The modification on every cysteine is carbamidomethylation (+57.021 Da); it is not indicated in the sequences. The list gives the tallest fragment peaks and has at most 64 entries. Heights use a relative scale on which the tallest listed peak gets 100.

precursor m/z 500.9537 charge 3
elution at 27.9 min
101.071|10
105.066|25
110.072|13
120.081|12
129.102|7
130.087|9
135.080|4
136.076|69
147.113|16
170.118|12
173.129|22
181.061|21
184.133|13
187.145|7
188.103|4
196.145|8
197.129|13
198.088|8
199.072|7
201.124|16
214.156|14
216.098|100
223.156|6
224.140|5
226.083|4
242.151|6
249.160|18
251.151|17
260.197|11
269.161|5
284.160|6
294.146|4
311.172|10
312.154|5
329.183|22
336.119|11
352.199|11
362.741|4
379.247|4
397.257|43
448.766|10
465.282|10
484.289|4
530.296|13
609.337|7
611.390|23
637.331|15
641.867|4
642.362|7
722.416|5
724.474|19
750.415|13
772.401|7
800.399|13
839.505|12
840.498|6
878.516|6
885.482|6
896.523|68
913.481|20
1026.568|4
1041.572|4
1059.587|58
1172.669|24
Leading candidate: ISQLYGDLK[+86.0368]HLK
Match confidence: 90%
Modified residues: hydroxyisobutyrylation on K9
Elemental formula: C69H113N17O20
Monoisotopic mass: 1499.8348 Da
Explained intensity: 73%
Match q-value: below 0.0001
Source protein: Succinate dehydrogenase [ubiquinone] flavoprotein subunit, mitochondrial (Sdha, Q8K2B3)
Species: Mus musculus
Precursor neutral mass: 1499.839 Da
What each peak is:
101.071|10 (imm. Q)
105.066|25 (?)
110.072|13 (imm. H)
120.081|12 (?)
129.102|7 (y1-H2O)
130.087|9 (y1-NH3)
135.080|4 (?)
136.076|69 (imm. Y)
147.113|16 (y1)
170.118|12 (?)
173.129|22 (a2)
181.061|21 (?)
184.133|13 (?)
187.145|7 (?)
188.103|4 (SQ-CO internal)
196.145|8 (?)
197.129|13 (?)
198.088|8 (SQ-H2O internal)
199.072|7 (?)
201.124|16 (b2)
214.156|14 (QL-CO internal)
216.098|100 (SQ internal)
223.156|6 (HL-CO internal)
224.140|5 (?)
226.083|4 (?)
242.151|6 (QL internal)
249.160|18 (?)
251.151|17 (HL internal)
260.197|11 (y2)
269.161|5 (?)
284.160|6 (?)
294.146|4 (?)
311.172|10 (b3-H2O)
312.154|5 (b3-NH3)
329.183|22 (b3)
336.119|11 (YGD internal)
352.199|11 (K[+86.0368]H internal)
362.741|4 (y5 2+)
379.247|4 (y3-H2O)
397.257|43 (y3)
448.766|10 (y7 2+)
465.282|10 (LK[+86.0368]H internal)
484.289|4 (?)
530.296|13 (y8 2+)
609.337|7 (?)
611.390|23 (y4)
637.331|15 (?)
641.867|4 (y10-H2O 2+)
642.362|7 (y10-NH3 2+)
722.416|5 (?)
724.474|19 (y5)
750.415|13 (?)
772.401|7 (?)
800.399|13 (?)
839.505|12 (y6)
840.498|6 (?)
878.516|6 (y7-H2O)
885.482|6 (?)
896.523|68 (y7)
913.481|20 (?)
1026.568|4 (?)
1041.572|4 (y8-H2O)
1059.587|58 (y8)
1172.669|24 (y9)

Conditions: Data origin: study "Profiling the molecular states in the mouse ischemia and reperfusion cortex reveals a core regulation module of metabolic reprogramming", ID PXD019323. The analysed material came from Mus musculus. Digestion enzyme: trypsin. The instrument was Q Exactive Plus, and the fragmentation method was HCD.